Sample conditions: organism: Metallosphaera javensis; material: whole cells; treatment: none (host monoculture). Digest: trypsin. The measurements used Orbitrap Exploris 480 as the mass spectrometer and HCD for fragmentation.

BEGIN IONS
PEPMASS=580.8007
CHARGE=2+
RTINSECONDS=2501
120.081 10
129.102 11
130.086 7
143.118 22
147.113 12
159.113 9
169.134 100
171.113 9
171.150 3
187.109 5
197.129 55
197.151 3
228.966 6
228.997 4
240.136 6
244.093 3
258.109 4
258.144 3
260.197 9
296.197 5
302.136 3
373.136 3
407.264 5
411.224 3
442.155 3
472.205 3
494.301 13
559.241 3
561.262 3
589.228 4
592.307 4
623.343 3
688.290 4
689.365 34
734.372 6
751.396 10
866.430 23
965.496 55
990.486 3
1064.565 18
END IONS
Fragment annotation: 147.11 [y1]; 592.31 [y5]; 689.37 [y6]; 990.49 [y9]; 171.11 [b2]; 258.14 [b3]; 129.10 [y1-H2O]; 130.09 [y1-NH3]; 240.14 [b3-H2O]; 143.12 [a2]; 302.14 [internal SVD]; 120.08 [imm F]
Suggested sequence: GISVDPPFSNK, confident
Chemical formula: C52H81N13O17
Theoretical neutral mass: 1159.5873 Da
Precursor mass error: -0.4 ppm
Share of listed intensity explained: 25%
Bonds covered: 5 of 10
Order not fixed by the main ion series: G1-I2, V4-D5, P7-N10